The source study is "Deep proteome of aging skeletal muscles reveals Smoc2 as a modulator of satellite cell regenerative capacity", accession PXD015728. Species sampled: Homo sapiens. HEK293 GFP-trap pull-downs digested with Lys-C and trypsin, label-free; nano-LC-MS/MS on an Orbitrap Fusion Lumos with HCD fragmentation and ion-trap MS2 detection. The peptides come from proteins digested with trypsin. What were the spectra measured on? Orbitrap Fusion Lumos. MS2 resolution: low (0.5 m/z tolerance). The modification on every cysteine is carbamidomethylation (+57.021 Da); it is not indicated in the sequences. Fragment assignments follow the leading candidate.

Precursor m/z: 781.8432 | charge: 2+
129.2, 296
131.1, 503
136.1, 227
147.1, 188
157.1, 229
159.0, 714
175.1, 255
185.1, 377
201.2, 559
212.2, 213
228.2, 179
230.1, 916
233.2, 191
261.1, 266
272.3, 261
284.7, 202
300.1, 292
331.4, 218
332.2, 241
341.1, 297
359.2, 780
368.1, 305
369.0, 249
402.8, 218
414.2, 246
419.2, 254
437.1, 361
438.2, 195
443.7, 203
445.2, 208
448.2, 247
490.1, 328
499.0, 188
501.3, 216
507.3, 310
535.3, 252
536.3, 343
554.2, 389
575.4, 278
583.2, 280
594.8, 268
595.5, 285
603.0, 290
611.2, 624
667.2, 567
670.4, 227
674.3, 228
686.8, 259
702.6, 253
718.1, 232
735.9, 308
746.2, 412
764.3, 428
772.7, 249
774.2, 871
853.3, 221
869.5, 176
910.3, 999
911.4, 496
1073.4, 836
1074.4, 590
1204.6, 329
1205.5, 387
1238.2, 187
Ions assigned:
mz,ion
300.1,y3 +PSP
437.1,y4 +H
667.2,y6 +TE
853.3,y8 +SV
910.3,y9 +G
1073.4,y10 +Y
1204.6,y11 +M
702.6,y13^2 +AE
159.0,b2 +SA
230.1,b3 +A
359.2,b4 +E
490.1,b5 +M
419.2,y4-H2O
212.2,b3-H2O
341.1,b4-H2O
131.1,a2
772.7,parent-H2O^2
136.1,imm(Y)
911.4,y9 iso1
1074.4,y10 iso1
Candidates, best first:
#1 SAAEMYGSVTEHPSP (prob. 0.99)
PTMs: none; Monoisotopic mass: 1561.6719 Da; Error: -0.0 ppm; Bond coverage: 9 of 14; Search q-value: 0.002; Organism: Homo sapiens; Stretches of unproven order: S1-A2, S8-V9, T10-E11, P13-P15